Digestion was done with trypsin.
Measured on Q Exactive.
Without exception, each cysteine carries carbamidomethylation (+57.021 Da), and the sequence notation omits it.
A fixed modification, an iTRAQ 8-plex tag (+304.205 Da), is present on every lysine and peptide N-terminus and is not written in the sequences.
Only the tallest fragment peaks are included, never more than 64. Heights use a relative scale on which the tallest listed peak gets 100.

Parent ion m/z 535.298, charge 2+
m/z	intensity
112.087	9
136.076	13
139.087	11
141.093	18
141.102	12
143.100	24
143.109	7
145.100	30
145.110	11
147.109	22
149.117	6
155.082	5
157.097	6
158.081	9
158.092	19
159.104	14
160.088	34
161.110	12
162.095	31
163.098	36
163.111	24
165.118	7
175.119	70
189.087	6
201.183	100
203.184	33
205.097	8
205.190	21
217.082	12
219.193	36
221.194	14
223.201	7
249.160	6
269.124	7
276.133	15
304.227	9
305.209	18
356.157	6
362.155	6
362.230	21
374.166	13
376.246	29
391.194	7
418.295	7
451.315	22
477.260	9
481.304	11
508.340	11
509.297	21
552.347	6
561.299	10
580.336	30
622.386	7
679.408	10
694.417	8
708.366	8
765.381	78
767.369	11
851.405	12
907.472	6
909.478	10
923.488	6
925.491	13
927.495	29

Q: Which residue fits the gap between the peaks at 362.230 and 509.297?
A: A residue mass of 147.068, that of phenylalanine (F), matches the observed gap of 147.067.

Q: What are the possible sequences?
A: GFAVSER (very likely, 95%)

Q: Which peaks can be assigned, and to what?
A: 112.087 is R-NH3 immonium; 158.092 is y(1)-NH3; 175.119 is y(1); 362.230 is b(1); 374.166 is y(3)-NH3; 391.194 is y(3); 481.304 is a(2); 509.297 is b(2); 552.347 is a(3); 561.299 is y(5); 580.336 is b(3); 679.408 is b(4); 708.366 is y(6)

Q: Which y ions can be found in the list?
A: y1, y3, y5 and y6.

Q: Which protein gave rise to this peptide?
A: Isochorismatase domain-containing protein 1 (ISOC1, Q96CN7), residues 86 to 92.

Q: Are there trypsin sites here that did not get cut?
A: Zero.